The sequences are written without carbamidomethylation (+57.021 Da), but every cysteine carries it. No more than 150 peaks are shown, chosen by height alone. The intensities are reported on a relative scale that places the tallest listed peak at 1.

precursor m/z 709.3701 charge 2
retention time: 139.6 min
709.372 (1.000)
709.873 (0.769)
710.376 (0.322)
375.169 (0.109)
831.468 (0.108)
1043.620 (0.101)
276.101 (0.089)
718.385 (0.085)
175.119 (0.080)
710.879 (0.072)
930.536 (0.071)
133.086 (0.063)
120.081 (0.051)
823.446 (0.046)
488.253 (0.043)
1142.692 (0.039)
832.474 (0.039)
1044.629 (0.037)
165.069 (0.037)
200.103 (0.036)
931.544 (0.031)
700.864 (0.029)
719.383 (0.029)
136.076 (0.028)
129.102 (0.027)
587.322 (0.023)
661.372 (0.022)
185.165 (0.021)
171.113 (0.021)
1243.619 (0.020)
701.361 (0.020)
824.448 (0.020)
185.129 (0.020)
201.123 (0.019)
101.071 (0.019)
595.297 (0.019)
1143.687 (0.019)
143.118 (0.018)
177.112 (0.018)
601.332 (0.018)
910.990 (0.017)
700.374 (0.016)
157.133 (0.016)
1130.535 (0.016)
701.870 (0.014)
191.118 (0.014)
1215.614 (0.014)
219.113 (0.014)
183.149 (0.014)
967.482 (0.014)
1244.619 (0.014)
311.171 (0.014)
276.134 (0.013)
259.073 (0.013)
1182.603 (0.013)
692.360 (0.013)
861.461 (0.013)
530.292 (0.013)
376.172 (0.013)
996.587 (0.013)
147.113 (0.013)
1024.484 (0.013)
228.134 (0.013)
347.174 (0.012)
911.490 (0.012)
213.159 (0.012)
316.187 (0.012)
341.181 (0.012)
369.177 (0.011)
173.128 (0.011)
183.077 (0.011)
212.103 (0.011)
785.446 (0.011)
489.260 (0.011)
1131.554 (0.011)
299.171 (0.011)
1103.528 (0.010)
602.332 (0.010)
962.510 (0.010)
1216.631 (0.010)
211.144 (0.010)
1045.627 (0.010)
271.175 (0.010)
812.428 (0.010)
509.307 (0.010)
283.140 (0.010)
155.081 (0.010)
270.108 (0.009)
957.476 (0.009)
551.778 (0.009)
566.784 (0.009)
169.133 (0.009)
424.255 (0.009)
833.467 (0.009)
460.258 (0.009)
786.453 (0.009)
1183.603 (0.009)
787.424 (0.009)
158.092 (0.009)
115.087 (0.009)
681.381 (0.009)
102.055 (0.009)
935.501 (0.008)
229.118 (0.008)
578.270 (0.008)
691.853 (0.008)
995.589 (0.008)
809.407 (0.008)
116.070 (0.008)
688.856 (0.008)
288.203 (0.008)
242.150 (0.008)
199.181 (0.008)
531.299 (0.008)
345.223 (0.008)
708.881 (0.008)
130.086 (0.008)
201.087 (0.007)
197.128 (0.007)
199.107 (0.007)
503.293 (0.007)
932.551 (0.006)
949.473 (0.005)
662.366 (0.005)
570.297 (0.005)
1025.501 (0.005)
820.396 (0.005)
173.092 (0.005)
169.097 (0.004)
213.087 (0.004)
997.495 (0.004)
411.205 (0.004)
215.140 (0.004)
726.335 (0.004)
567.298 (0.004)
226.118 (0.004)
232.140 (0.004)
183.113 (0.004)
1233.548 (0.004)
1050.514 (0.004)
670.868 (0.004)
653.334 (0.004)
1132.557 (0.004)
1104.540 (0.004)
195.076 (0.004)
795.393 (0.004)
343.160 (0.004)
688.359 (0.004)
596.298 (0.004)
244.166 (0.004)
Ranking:
1) FAGYRPQFYIR - very strong
Modifications: none | Molecular formula: C69H96N18O15 | Theoretical neutral mass: 1416.7303 Da | Error: -3.2 ppm | Explained intensity: 57% | Backbone bonds with an ion: 6 of 10 | Termini: one end was not made by the enzyme | Order not fixed by the main ion series: F1-A2, Y4-R5, P6-F8
Peak annotations: immonium Q 101.071; immonium F 120.081; immonium Y 136.076; y1-NH3 158.092; y1 175.119; a2 191.118; b2 219.113; y2-NH3 271.175; b3 276.134; y2 288.203; b5-NH3 578.270; b5 595.297; b5 M+1 596.298; parent-H2O^2 700.374; parent-NH3^2 700.864; parent-NH3^2 M+1 701.361; parent^2 709.372; parent^2 M+1 709.873; parent^2 M+2 710.376; parent^2 M+3 710.879; y6 823.446; y6 M+1 824.448; b8-H2O 949.473; b8 967.482; b9 1130.535; y9-NH3 1182.603; y9-NH3 M+1 1183.603; b10 1243.619; b10 M+1 1244.619

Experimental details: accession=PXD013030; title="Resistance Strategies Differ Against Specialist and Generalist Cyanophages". Sample conditions: organism: Synechococcus; treatment: uninfected. The proteins had been digested by trypsin. Spectra from Q Exactive, fragmentation method HCD.